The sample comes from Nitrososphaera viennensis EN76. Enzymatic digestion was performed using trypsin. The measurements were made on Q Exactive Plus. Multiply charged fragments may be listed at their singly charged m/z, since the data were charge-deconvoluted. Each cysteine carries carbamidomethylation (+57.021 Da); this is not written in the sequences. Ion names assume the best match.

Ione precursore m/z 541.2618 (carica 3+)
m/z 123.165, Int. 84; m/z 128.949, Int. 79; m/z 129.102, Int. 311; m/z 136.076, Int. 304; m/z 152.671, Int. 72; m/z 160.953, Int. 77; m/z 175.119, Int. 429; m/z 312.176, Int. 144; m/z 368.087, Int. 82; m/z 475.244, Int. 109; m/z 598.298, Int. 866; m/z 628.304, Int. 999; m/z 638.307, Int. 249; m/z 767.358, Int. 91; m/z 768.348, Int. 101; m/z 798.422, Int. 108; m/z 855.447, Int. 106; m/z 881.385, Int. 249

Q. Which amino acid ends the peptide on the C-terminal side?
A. R (arginine).

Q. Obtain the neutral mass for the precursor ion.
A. 1620.764 Da; that is (m/z − 1.00728) times 3.

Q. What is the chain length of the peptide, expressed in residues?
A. 12 amino acid residues.

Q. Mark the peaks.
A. 136.076 imm Y | 175.119 y1 | 312.176 y2 | 475.244 y3 | 628.304 b5 | 638.307 y4 | 767.358 y5 | 855.447 b7 | 881.385 y6

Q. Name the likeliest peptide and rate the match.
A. LRDNELNEYYHR, 0.99

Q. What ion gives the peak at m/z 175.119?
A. Ion: y1. m/z: 175.119. Corresponds to the last residue (R), charge 1+.

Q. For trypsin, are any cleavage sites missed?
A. 1; cleavage was missed after R2.

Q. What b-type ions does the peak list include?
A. b5 and b7.

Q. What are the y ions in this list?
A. y1, y2, y3, y4, y5 and y6.